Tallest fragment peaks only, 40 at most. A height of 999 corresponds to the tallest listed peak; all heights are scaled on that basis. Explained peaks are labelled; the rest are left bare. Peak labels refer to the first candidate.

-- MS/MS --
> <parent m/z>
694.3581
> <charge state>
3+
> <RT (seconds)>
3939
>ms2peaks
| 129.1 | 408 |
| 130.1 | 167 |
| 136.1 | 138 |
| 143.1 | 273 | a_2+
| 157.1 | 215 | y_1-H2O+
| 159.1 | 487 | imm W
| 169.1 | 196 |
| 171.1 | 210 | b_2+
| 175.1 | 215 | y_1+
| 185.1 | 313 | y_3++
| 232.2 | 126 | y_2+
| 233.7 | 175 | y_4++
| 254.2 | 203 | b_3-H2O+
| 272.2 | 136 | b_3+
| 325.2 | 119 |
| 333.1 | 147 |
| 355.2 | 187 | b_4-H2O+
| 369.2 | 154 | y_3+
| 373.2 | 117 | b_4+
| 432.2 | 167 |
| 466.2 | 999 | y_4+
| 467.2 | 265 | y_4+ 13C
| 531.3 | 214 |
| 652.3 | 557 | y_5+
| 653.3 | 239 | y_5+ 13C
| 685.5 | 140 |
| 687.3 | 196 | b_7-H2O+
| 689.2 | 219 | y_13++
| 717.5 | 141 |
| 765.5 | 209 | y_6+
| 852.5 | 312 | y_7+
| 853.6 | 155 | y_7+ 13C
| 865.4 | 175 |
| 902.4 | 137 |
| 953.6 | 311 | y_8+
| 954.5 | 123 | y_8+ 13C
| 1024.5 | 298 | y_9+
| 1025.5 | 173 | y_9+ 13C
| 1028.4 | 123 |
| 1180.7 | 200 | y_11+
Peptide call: GLTTM[+15.9949]NAPVGVATSIWPHGR
Confidence in the match: 99%
Formula: C91H145N27O27S | Calculated mass: 2080.0524 Da | Share of listed intensity explained: 76% | Cleavages seen: 14 of 19 | Species: Mycolicibacterium smegmatis | Precursor neutral mass: 2080.052 Da | Residues whose order the peaks leave open: G1-L2, M5-A7, P8-V9, G10-V11

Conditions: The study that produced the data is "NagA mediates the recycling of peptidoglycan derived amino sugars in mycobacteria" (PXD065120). Species: Mycolicibacterium smegmatis. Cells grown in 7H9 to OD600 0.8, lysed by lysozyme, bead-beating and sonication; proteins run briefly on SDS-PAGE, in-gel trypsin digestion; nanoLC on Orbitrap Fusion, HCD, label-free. Sample conditions: material: whole cells; medium: Middlebrook 7H9; time: mid-exponential phase (OD600 0.8); genotype: wild type. Digest: trypsin. Instrument = Orbitrap Fusion. MS2 resolution: low (0.5 m/z tolerance).